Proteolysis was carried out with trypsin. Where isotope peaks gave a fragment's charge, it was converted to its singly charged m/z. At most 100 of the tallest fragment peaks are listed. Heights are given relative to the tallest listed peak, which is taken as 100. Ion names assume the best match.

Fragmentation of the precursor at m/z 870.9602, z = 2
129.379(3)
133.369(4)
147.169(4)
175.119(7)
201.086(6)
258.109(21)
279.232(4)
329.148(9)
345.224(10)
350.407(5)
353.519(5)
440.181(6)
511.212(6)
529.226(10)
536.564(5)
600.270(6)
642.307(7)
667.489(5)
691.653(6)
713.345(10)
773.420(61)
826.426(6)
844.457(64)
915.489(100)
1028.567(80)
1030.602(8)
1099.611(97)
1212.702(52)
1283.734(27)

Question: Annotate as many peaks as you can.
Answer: 175.12 -> y1; 345.22 -> y3; 773.42 -> y7; 844.46 -> y8; 915.49 -> y9; 1028.57 -> y10; 1099.61 -> y11; 1212.70 -> y12; 1283.73 -> y13; 258.11 -> b3; 329.15 -> b4; 529.23 -> b6; 642.31 -> b7; 713.35 -> b8; 826.43 -> b9; 440.18 -> b5-H2O; 511.21 -> b6-H2O; 201.09 -> int(AE)

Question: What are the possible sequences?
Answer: GAEAEALALAAGELEGLR - very strong

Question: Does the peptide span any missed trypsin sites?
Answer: There are none.

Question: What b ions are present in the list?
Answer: b3, b4, b6, b7, b8 and b9.

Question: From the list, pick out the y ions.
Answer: y1, y3, y7, y8, y9, y10, y11, y12 and y13.

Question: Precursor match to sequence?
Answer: The theoretical m/z is 870.9600, which gives an error of +0.3 ppm.